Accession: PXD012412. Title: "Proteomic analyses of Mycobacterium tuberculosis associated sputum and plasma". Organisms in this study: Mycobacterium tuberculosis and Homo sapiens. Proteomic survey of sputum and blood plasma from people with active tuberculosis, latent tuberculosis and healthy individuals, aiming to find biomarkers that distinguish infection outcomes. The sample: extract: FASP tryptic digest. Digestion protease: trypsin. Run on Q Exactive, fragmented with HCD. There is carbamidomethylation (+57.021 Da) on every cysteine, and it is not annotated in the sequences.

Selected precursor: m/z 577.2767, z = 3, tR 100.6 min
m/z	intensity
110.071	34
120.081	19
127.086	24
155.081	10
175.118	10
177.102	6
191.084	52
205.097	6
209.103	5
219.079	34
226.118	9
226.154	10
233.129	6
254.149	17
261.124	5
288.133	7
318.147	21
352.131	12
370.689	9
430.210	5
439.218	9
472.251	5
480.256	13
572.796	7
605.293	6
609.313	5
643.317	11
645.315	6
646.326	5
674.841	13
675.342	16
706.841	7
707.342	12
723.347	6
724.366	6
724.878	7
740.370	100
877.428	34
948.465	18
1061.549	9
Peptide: M(+15.99)AVGFM(+15.99)LAHPYGFTR (0.99)
Modified residues: oxidation on M1 and oxidation on M6
Formula: C79H116N20O20S2
Precursor mass error: -1.9 ppm
Backbone bonds with an ion: 9 of 14
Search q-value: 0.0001
Precursor neutral mass: 1728.808 Da
Identified fragments:
ion	m/z
y1 +R	175.118
y4 +GFT	480.256
y5 +Y	643.317
y6 +P	740.370
y6++	370.689
y7 +H	877.428
y7++	439.218
y8 +A	948.465
y9 +L	1061.549
y12++ +GFM(+15.99)	706.841
b2 +M(+15.99)A	219.079
b3 +V	318.147
y6-NH3	723.347
y7-H2O++	430.210
y12-CH4SO++	674.841
b2-CH4SO	155.081
b3-CH4SO	254.149
a2	191.084
internal GF-CO	177.102
internal GF	205.097
internal AH	209.103
internal M(+15.99)L-CO	233.129
internal M(+15.99)L	261.124
internal GFM(+15.99)	352.131
Imm-H	110.071
Imm-F	120.081
y12-CH4SO++ isotope	675.342
y12++ isotope	707.342